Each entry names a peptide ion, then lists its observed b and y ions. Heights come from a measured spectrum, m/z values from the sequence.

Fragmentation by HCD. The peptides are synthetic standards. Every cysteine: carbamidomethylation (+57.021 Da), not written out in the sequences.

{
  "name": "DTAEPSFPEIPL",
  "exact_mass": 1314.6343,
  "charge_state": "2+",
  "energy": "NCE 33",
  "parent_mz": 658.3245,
  "peak_mz": [229.155,132.102,417.162,748.315,217.082,568.334,288.119,342.239,899.487,1087.494],
  "rel_int": [100,5,5,5,4,4,3,3,2,1],
  "ann": ["y2","y1","b4","b7","b2","y5","b3","y3","y8","b10"]
}

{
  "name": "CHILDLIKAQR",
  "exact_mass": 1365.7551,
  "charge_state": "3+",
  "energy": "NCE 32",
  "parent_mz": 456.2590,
  "peak_mz": [502.310,374.215,298.097,639.292,752.376,175.119,411.181,615.394,535.340,251.658,478.798,843.505,364.742,303.178,422.256,308.200,524.265,728.478,956.589,603.870,320.150,865.460],
  "rel_int": [100,64,41,41,26,22,21,19,18,17,13,12,11,7,7,6,6,5,5,3,2,1],
  "ann": ["y4","y3","b2","b5","b6","y1","b3","y5","y9^2","y4^2","y8^2","y7","y6^2","y2","y7^2","y5^2","b4","y6","y8","y10^2","b5^2","b7"]
}

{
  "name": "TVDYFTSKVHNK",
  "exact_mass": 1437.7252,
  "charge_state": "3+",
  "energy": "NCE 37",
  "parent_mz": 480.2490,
  "peak_mz": [398.215,813.458,261.156,712.410,201.123,497.283,960.526,480.767,407.233,147.113,625.378,619.812,562.298,316.150,131.081,313.193,356.709,669.346,1123.589],
  "rel_int": [100,73,72,54,52,44,37,36,22,21,21,16,14,12,7,6,6,5,1],
  "ann": ["y3","y7","y2","y6","b2","y4","y8","y8^2","y7^2","y1","y5","y10^2","y9^2","b3","y2^2","y5^2","y6^2","y11^2","y9"]
}

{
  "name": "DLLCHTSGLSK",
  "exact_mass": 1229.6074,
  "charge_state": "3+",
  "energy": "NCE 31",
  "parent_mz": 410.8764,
  "peak_mz": [445.213,592.330,729.389,234.145,365.198,491.282,147.113,229.118,501.755,404.250,889.420,347.229,558.298],
  "rel_int": [100,82,75,70,67,46,43,42,37,20,19,8,2],
  "ann": ["y8^2","y6","y7","y2","y7^2","y5","y1","b2","y9^2","y4","y8","y3","y10^2"]
}

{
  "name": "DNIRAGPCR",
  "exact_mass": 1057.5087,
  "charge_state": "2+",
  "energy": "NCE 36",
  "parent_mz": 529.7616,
  "peak_mz": [472.248,560.261,175.119,230.077,489.224,499.262,627.321,884.404,432.202,415.227,343.161,358.685],
  "rel_int": [100,47,38,33,27,16,16,11,7,6,5,3],
  "ann": ["y8^2","y5","y1","b2","y4","b4","b6","b8","y3","y7^2","b3","y6^2"]
}

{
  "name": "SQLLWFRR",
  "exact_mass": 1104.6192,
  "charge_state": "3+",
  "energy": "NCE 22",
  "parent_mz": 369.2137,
  "peak_mz": [445.772,389.230,216.098,509.801,332.688,175.119],
  "rel_int": [100,17,13,10,5,2],
  "ann": ["y6^2","y5^2","b2","y7^2","y4^2","y1"]
}

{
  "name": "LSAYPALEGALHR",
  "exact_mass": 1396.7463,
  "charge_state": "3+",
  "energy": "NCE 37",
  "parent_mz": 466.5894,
  "peak_mz": [553.320,682.363,795.447,963.537,866.484,175.119,482.272,312.178,201.123,425.262,496.299,272.160,435.224,398.227,433.746,603.314,563.804,213.135,277.164,341.685,532.277,156.593,1126.600],
  "rel_int": [100,75,68,58,56,38,29,19,16,15,10,6,5,4,4,4,3,2,2,2,2,1,1],
  "ann": ["y5","y6","y7","y9","y8","y1","y9^2","y2","b2","y3","y4","b3","b4","y7^2","y8^2","b6","y10^2","y3^2","y5^2","y6^2","b5","y2^2","y10"]
}

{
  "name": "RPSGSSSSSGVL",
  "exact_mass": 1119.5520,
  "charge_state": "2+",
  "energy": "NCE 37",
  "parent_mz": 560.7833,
  "peak_mz": [890.396,132.102,989.465,833.375,659.311,746.343,572.279,231.170,330.159,254.161,485.247],
  "rel_int": [100,11,10,8,7,7,6,4,3,2,2],
  "ann": ["b10","y1","b11","b9","b7","b8","b6","y2","b7^2","b2","b5"]
}

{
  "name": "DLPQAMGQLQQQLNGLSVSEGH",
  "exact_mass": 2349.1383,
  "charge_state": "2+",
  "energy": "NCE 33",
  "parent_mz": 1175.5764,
  "peak_mz": [429.173,615.273,213.098,156.077,525.267,785.379,899.422,528.241,342.141,1012.506,454.230,1061.521,656.307,841.387,728.357,954.471,1140.564,229.118,713.329,326.171,1268.623,1082.530,1210.589,1338.647,1396.682],
  "rel_int": [100,70,67,59,49,35,29,25,24,17,15,14,12,10,9,8,7,6,5,4,4,3,2,1,1],
  "ann": ["y4","y6","y2","y1","b5","y8","y9","y5","y3","y10","b4","y20^2","b6","b8","y7","b9","y11","b2","b7","b3","y12","b10","b11","b12","y13"]
}

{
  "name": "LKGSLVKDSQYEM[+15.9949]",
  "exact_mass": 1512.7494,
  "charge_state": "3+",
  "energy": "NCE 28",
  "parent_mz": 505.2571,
  "peak_mz": [166.053,528.806,610.338,674.859,598.392,242.186,295.096,458.159,499.324,386.240,464.777,421.261,916.372,1056.605,726.487],
  "rel_int": [100,18,18,17,16,13,11,7,7,3,3,2,2,2,1],
  "ann": ["y1","b10^2","b11^2","b12^2","b6","b2","y2","y3","b5","b4","b9^2","b8^2","y7","b10","b7"]
}

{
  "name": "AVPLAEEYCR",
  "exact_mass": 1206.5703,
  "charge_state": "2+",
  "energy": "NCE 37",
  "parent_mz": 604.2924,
  "peak_mz": [827.335,940.419,756.298,1037.472,627.255,498.213,175.119,519.240,171.113,335.150,268.166],
  "rel_int": [100,45,25,24,19,14,8,6,5,3,2],
  "ann": ["y6","y7","y5","y8","y4","y3","y1","y8^2","b2","y2","b3"]
}

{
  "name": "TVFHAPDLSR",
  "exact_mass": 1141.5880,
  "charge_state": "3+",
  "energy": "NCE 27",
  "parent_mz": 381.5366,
  "peak_mz": [587.315,658.352,398.209,471.743,375.235,201.123,294.161,490.262,521.277,262.151,175.119,795.411,485.251,243.129,556.288,329.680,348.192,768.367],
  "rel_int": [100,94,59,45,34,19,17,16,11,10,9,8,5,4,3,2,1,1],
  "ann": ["y5","y6","y7^2","y8^2","y3","b2","y5^2","y4","y9^2","y2","y1","y7","b4","b4^2","b5","y6^2","b3","b7"]
}

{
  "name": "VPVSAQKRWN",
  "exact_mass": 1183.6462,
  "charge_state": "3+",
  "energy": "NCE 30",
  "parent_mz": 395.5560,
  "peak_mz": [445.236,543.296,494.770,889.464,197.128,603.336,731.395,802.432,401.720,475.241,988.532,366.201,133.061,302.172],
  "rel_int": [100,83,78,75,41,26,21,20,13,11,11,7,3,3],
  "ann": ["y7^2","y9^2","y8^2","y7","b2","y4","y5","y6","y6^2","y3","y8","y5^2","y1","y4^2"]
}